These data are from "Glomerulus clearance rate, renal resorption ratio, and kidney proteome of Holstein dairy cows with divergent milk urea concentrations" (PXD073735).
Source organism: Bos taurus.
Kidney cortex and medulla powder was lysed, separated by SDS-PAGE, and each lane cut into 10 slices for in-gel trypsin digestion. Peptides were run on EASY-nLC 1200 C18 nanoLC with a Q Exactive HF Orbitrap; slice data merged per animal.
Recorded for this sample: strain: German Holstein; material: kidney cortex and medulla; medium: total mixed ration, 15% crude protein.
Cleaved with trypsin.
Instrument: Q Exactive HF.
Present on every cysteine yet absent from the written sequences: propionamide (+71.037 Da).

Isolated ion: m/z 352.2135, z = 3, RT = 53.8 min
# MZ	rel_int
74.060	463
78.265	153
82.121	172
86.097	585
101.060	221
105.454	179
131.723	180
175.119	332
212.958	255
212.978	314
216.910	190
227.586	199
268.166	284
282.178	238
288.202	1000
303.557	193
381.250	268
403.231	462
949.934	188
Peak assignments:
- 175.119: y1 +R
- 288.202: y2 +L
- 403.231: y3 +D
- 282.178: b3 +LPA
- 381.250: b4 +V
- 268.166: internal PAV
- 74.060: imm. T
- 86.097: imm. L/I
Call: LPAVVTADLR
ID confidence: 99%
Modifications: none
Calculated mass: 1053.6182 Da
Backbone bonds with an ion: 5 of 9
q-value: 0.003
Neutral mass: 1053.619 Da